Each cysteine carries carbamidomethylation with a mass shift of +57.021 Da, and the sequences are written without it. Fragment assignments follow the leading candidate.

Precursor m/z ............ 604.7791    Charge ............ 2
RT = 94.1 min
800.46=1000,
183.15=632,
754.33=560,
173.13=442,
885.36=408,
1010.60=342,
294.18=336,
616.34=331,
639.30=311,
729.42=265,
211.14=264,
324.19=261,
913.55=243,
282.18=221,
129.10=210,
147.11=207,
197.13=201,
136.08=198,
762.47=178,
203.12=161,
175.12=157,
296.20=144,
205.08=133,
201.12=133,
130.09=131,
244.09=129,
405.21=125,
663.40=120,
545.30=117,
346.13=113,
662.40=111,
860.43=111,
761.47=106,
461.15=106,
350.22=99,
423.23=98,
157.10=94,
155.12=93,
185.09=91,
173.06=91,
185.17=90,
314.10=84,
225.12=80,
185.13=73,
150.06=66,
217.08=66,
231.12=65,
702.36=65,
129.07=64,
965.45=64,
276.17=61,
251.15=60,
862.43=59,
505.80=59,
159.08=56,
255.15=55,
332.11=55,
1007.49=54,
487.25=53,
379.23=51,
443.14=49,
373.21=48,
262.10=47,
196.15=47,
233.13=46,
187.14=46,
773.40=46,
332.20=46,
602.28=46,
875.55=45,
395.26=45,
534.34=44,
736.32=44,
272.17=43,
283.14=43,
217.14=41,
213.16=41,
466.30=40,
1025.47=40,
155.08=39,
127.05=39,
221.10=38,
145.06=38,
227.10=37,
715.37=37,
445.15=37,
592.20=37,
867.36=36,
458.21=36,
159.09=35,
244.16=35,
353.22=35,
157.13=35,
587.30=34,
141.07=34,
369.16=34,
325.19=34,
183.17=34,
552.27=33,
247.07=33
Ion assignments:
m/z 147.11: y1 +K
m/z 294.18: y2 +F
m/z 423.23: y3 +E
m/z 552.27: y4 +E
m/z 639.30: y5 +S
m/z 754.33: y6 +D
m/z 885.36: y7 +M
m/z 225.12: b2 +(-17.03)-QL
m/z 324.19: b3 +V
m/z 129.10: y1-H2O
m/z 130.09: y1-NH3
m/z 276.17: y2-H2O
m/z 405.21: y3-H2O
m/z 736.32: y6-H2O
m/z 369.16: y6-NH3(2+)
m/z 867.36: y7-H2O
m/z 197.13: a2
m/z 296.20: a3
m/z 314.10: DSE-H2O internal
m/z 332.11: DSE internal
m/z 461.15: DSEE internal
Putative peptide: (-17.03)-QLVMDSEEFK
How sure: 99%
Other contenders: none
Elemental formula: C53H81N11O19S | Explained intensity: 29% | Bond coverage: 8 of 9 | Source protein: Transcriptional regulator of Polyhydroxyalkanoate synthesis (Repressor) (phaR, Q1LNN4) | Species: Cupriavidus metallidurans | Neutral mass: 1207.544 Da | Order not fixed by the main ion series: Q1-L2
Apparently also in the isolation window: SLFSAVEMAPR (2+, m/z 604.31): y1 175.12, b2 201.12, y2 272.17, y6 702.36, y7 773.40, y8 860.43, y9 1007.49

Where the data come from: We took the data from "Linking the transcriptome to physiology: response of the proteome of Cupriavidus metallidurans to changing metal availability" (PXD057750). organism=Cupriavidus metallidurans CH34. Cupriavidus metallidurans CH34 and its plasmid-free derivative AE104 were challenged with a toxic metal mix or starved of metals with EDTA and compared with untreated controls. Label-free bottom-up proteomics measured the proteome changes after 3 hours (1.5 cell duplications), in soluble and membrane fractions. Conditions of this sample: medium: Tris-buffered mineral salt medium with sodium gluconate. Protease for the digest: trypsin. The instrument in this experiment was Orbitrap Exploris 480; ions were fragmented by HCD.